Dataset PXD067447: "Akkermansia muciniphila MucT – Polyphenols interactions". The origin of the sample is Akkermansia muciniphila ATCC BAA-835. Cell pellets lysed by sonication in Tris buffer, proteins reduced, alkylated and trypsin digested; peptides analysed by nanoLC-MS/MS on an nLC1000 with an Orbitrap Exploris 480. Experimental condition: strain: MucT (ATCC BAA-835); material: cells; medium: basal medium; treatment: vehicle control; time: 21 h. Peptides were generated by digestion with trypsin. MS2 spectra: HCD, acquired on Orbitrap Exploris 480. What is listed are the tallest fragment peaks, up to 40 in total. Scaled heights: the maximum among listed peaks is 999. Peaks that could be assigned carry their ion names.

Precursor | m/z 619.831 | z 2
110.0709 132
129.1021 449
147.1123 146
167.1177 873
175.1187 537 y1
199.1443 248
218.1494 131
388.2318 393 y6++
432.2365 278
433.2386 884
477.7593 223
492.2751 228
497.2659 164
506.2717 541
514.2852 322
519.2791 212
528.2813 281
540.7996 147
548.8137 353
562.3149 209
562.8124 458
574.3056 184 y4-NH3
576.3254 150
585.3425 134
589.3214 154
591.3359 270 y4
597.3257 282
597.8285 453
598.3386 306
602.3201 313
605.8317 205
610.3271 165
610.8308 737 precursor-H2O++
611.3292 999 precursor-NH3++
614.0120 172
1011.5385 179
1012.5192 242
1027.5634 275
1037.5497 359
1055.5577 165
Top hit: YGKDAIPYRR (90%)
Mods: none; Formula: C56H87N17O15; Source protein: TPM domain-containing protein (Amuc_1024, B2UQW5); Protein's organism: Akkermansia muciniphila; Measured neutral mass: 1237.647 Da; Order not fixed by the main ion series: Y1-D4, A5-I6, P7-R9